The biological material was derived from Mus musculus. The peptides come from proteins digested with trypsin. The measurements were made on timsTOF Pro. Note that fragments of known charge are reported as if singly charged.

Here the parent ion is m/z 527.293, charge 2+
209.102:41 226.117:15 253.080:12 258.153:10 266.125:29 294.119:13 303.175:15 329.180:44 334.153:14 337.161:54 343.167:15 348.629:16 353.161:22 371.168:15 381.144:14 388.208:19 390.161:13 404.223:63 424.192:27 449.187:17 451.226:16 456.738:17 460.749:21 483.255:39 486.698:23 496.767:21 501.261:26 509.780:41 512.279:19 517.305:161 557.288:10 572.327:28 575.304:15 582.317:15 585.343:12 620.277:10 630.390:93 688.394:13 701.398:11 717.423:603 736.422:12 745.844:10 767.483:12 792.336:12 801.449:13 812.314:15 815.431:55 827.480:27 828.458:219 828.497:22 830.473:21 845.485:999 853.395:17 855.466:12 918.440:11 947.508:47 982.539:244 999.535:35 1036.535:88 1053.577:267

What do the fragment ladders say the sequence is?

From precursor m/z 527.293 and charge 2+, the neutral mass comes to 1052.571 Da.

Reading the y ions from the C-terminus, with water plus a proton (19.018) as the start:
y2 303.175: +284.157 = a gap that fits Q + R (order open)
y3 404.223: +101.048 = T
y4 517.305: +113.082 = L/I
y5 630.390: +113.085 = L/I
y6 717.423: +87.033 = S
y7 845.485: +128.062 = Q
y8 982.539: +137.054 = H
Taking the last y ion from MH+ leaves 71.04 = A

Start at 1.007 (a proton) and follow the b series from the N-terminus:
b2 209.102: +208.095 = a gap that fits A + H (order open)
b3 337.161: +128.059 = Q
b4 424.192: +87.031 = S

So far the sequence reads AHQSLLT<gap 284.157>, with masses in place of the unread parts. L is written for L/I.

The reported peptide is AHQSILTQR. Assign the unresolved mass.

284.157 = QR (calculated 284.160)
Total: 1052.573 Da calculated, 1052.571 Da from the precursor.

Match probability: 99%
Peak annotations: b2 at 209.102, int HQ at 266.125, y2 at 303.175, int QSI at 329.180, b3 at 337.161, y3 at 404.223, b4 at 424.192, y8-17^2 at 483.255, y4 at 517.305, y5 at 630.390, y6 at 717.423, y7-17 at 828.458, y7 at 845.485, y8 at 982.539, p at 1053.577